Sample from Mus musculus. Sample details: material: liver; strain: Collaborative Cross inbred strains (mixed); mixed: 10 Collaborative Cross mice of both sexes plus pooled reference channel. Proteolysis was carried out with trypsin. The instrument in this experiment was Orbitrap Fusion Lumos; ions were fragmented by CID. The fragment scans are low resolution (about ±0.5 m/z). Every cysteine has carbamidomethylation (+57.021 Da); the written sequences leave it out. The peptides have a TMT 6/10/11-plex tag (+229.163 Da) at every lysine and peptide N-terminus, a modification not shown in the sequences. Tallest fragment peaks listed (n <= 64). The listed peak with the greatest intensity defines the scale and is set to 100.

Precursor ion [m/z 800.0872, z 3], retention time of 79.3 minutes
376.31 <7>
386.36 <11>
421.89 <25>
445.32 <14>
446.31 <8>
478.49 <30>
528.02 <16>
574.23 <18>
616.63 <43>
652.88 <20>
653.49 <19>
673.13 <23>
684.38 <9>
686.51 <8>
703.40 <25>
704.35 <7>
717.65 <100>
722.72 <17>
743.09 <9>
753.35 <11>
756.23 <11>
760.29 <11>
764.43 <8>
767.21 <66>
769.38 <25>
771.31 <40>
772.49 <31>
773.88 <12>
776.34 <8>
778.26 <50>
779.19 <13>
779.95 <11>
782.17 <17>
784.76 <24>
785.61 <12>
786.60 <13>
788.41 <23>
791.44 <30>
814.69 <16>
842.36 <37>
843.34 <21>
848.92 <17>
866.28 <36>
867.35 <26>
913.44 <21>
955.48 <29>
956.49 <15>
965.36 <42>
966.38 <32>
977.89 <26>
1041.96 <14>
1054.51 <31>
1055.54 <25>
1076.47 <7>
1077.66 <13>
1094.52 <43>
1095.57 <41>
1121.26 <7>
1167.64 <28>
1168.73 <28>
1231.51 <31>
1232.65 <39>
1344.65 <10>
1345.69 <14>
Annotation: 445.32 = y5, 574.23 = y6, 616.63 = y11++, 652.88 = b10++, 703.40 = y7, 704.35 = y7 M+1, 717.65 = b11++, 753.35 = b5-H2O, 767.21 = b12++, 771.31 = b5, 814.69 = y15++, 842.36 = b6, 843.34 = b6 M+1, 848.92 = b13++, 866.28 = y8, 867.35 = y8 M+1, 913.44 = b14++, 955.48 = b7, 956.49 = b7 M+1, 965.36 = y9, 966.38 = y9 M+1, 977.89 = b15++, 1041.96 = b17++, 1054.51 = b8, 1055.54 = b8 M+1, 1076.47 = y10-H2O, 1094.52 = y10, 1167.64 = b9, 1231.51 = y11, 1344.65 = y12
Ranking:
* DTPLDAIVIHEVYEEGAAAR [99%]
Theoretical neutral mass: 2397.2379 Da; Precursor mass error: +0.8 ppm; Explained intensity: 58%; Cleavages seen: 12 of 19; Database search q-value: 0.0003; Protein: InaD-like protein (Patj, Q63ZW7); Protein positions: 1491-1510; Organism: Mus musculus; Neutral mass: 2397.240 Da